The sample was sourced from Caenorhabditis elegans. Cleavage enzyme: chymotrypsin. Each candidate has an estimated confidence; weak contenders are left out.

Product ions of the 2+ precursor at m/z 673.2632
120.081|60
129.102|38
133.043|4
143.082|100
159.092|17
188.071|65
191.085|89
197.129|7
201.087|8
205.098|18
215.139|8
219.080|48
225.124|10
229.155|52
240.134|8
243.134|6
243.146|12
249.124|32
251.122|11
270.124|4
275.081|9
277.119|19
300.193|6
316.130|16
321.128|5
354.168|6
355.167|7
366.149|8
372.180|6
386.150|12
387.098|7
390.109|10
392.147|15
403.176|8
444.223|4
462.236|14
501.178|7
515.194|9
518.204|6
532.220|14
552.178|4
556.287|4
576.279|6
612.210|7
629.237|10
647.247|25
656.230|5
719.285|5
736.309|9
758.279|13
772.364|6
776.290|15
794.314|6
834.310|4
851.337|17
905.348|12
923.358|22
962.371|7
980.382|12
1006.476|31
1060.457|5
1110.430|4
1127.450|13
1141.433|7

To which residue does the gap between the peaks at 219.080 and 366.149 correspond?
Gap 147.069: phenylalanine (F), residue mass 147.068.

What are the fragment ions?
205.098 is y1, 462.236 is y3, 576.279 is y4, 736.309 is y5, 851.337 is y6, 980.382 is y7, 1127.450 is y8, 219.080 is b2, 366.149 is b3, 1141.433 is b9, 316.130 is y2-H2O, 444.223 is y3-H2O, 719.285 is y5-NH3, 834.310 is y6-NH3, 962.371 is y7-H2O, 1110.430 is y8-NH3, 191.085 is a2, 390.109 is internal DC(cam)N, 392.147 is internal FED, 403.176 is internal C(cam)NK, 518.204 is internal DC(cam)NK, 532.220 is internal C(cam)NKE, 552.178 is internal FEDC(cam), 120.081 is imm. F, 133.043 is imm. C(cam), 159.092 is imm. W

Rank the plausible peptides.
SMFEDC(cam)NKEW
Reliability: 99%

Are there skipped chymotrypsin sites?
The number of missed sites is 1: after F3.

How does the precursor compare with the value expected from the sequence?
Error in ppm: +0.3 (calculated m/z 673.2630).